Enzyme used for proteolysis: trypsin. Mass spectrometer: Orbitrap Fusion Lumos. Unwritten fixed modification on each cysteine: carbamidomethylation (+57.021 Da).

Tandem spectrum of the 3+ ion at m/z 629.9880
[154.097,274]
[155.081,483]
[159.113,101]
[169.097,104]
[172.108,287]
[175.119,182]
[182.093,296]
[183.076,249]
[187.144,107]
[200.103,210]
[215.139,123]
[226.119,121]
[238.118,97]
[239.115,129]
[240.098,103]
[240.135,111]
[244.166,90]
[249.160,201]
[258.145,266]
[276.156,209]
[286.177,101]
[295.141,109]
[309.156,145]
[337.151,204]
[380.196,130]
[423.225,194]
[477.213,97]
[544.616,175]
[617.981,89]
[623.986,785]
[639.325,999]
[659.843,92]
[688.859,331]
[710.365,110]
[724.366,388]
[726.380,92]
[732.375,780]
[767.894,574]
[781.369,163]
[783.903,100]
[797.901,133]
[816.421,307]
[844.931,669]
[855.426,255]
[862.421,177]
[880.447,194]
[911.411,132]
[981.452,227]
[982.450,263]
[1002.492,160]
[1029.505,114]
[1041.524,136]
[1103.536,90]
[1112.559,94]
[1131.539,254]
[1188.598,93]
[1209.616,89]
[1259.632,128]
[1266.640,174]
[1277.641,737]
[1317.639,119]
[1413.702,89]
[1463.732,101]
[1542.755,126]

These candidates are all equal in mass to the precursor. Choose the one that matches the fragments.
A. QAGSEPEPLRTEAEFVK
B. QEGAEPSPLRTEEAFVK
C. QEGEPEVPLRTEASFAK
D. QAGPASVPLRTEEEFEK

D, namely QAGPASVPLRTEEEFEK.

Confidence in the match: near certain, 99%
Explained peaks:
639.325: y10^2
623.986: prec-H2O^3
732.375: y12^2
1277.641: y10
844.931: y15^2
767.894: y13^2
155.081: internal-GP
724.366: b14-H2O^2
688.859: y11^2
816.421: y14^2
182.093: b2-H2O
172.108: a2
258.145: y2-H2O
183.076: b2-NH3
200.103: b2
276.156: y2
337.151: b4-NH3
423.225: y3
880.447: y16^2
862.421: b16-H2O^2
544.616: y14^3
797.901: b15-H2O^2
911.411: y7
239.115: b3-H2O
1259.632: y10-H2O
226.119: internal-AGP
169.097: internal-PA
240.098: b3-NH3
1463.732: y12
726.380: internal-PLRTEE
659.843: b13-H2O^2